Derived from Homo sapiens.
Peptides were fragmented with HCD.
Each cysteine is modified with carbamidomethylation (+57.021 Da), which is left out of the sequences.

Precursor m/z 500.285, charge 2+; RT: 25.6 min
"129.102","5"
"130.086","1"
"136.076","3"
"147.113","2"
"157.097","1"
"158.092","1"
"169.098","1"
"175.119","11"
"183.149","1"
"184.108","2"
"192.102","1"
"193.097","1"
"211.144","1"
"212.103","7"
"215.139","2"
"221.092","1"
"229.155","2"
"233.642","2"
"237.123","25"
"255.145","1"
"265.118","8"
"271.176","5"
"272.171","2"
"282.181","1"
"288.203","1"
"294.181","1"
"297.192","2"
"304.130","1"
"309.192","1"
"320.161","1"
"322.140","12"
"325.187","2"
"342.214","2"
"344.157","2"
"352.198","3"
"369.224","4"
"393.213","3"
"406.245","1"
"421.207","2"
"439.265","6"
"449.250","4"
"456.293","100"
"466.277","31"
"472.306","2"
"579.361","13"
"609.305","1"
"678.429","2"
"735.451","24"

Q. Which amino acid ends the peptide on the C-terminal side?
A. That is arginine (R).

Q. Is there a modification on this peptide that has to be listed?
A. Modifications to report: none.

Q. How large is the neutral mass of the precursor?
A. 998.555 Da, calculated as (m/z − 1.00728) × 2.

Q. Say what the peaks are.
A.
y1 +R 175.12
y2 +P 272.17
y3 +P 369.22
y4 +P 466.28
y4++ 233.64
y5 +L 579.36
y6 +V 678.43
y7 +G 735.45
b2 +TY 265.12
b3 +G 322.14
b4 +V 421.21
y1-NH3 158.09
y2-NH3 255.15
y3-NH3 352.20
y4-NH3 449.25
b3-H2O 304.13
a2 237.12
a4 393.21
int(GV-CO) 129.10
int(GV) 157.10
int(LP-CO) 183.15
int(YG-CO) 193.10
int(LP) 211.14
int(YG) 221.09
int(YGV) 320.16
Y immonium 136.08

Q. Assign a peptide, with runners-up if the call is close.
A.
1. TYGVLPPPR	99%

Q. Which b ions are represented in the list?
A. b2, b3 and b4.

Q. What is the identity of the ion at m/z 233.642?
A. Assignment for m/z 233.642: y4++, i.e. the last 4 residues (PPPR), charge 2+.

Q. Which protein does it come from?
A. Host cell factor 1 (HCFC1, P51610), residues 192 to 200.